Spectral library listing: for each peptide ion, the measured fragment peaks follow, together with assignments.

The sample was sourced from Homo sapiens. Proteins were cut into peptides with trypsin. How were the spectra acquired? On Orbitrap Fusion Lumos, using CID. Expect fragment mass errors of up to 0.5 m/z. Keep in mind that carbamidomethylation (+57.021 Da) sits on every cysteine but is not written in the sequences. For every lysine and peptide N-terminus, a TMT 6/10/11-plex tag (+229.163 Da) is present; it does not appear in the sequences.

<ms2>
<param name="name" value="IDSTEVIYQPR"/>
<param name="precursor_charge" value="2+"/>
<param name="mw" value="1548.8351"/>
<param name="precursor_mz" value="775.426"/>
<productMz>230.14 343.28 376.35 458.36 563.32 574.54 589.41 646.41 669.98 676.40 686.47 718.43 729.22 730.47 731.52 743.49 747.46 751.64 753.71 754.54 755.52 757.53 758.38 759.33 766.57 856.54 874.59 987.62 1005.62 1092.62 1106.66 1150.70 1207.68 1278.77 1320.76 1391.78 1392.78 1393.77 1394.77 1395.83</productMz>
<i>130 133 166 583 150 131 108 110 109 201 115 204 137 111 109 999 162 179 294 167 109 318 164 117 341 135 440 403 156 881 118 173 504 275 137 238 285 134 198 188</i>
<assignment>"" "b1" "" "b2" "y4" "" "" "b4" "" "y5" "" "" "" "" "" "" "a5" "" "" "" "" "b5-H2O or y6-H2O" "" "" "precursor-H2O++" "b6-H2O" "b6" "b7" "y8" "y9" "" "b8" "y10" "b9" "" "" "" "" "" ""</assignment>
</ms2>
Reliability: near certain

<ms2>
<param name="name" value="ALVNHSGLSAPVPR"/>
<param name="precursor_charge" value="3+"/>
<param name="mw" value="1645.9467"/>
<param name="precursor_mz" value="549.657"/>
<productMz>374.21 376.37 382.83 412.31 417.69 426.36 444.15 445.97 448.22 454.86 468.38 478.35 489.58 496.40 497.40 502.66 511.33 513.47 517.90 523.22 525.53 527.40 528.49 529.56 531.72 533.22 533.85 534.72 538.05 539.41 540.90 543.76 581.46 590.49 626.40 627.42 636.47 739.43 796.50 883.57</productMz>
<i>39 66 121 46 75 207 61 79 38 79 158 52 32 33 99 80 221 43 64 48 53 53 92 56 466 45 50 435 404 75 999 460 121 45 179 171 39 37 193 119</i>
<assignment>"" "" "b5++" "" "" "b6++" "" "" "" "b7++" "y4" "" "" "" "" "" "" "b3" "" "" "" "" "" "" "" "" "" "" "" "y5" "" "precursor-H2O+++" "b10-H2O++" "b10++" "y6" "" "" "y7" "y8" "y9"</assignment>
</ms2>
Reliability: near certain

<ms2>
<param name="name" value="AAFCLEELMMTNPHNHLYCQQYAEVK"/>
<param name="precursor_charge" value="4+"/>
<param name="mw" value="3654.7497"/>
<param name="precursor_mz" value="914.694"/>
<productMz>376.30 475.37 526.17 582.87 604.47 675.44 676.39 709.96 750.23 764.96 792.52 793.46 801.67 814.60 838.50 839.57 892.33 897.67 898.46 906.12 934.99 940.69 985.72 989.34 995.11 1008.46 1009.25 1018.82 1050.53 1052.59 1061.79 1065.38 1094.78 1095.74 1116.70 1120.40 1147.10 1181.81 1202.23 1282.31</productMz>
<i>241 193 137 148 370 553 189 108 106 133 112 111 107 135 320 175 119 201 125 105 191 764 352 198 999 112 309 548 128 97 717 108 431 107 163 138 161 124 293 135</i>
<assignment>"y1" "y2" "" "" "y3" "y4" "y4 iso1" "" "" "" "b5" "" "b18+++" "" "y5" "y5 iso1" "" "b20+++" "" "" "" "" "" "" "b15++" "y14++" "" "" "b7" "" "" "y15++" "y7" "y7 iso1" "" "b17++" "" "y17++" "" ""</assignment>
</ms2>
Reliability: near certain

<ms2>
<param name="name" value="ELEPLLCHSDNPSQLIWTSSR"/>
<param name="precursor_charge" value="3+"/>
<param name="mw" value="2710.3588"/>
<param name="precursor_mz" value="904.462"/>
<productMz>376.30 471.81 489.38 515.35 577.00 585.38 601.32 629.88 631.91 636.34 641.44 694.33 712.54 749.43 769.47 787.51 789.41 811.51 814.51 858.57 886.47 892.80 924.57 925.49 942.67 947.45 957.15 972.76 982.19 1038.57 1076.51 1084.61 1114.70 1152.75 1172.85 1174.65 1214.76 1288.73 1387.65 1388.64</productMz>
<i>195 411 148 149 466 355 162 188 129 296 171 153 157 184 331 159 172 134 159 257 225 164 190 146 208 130 223 131 272 212 372 235 999 352 144 293 189 175 505 193</i>
<assignment>"" "" "" "" "" "" "b3" "" "" "y5" "" "" "b10++" "y6" "b11++" "" "" "b5" "y14++" "" "" "" "b6" "" "" "" "" "" "b15++" "b16++" "" "b7" "" "" "" "y10" "" "y11" "" ""</assignment>
</ms2>
Reliability: near certain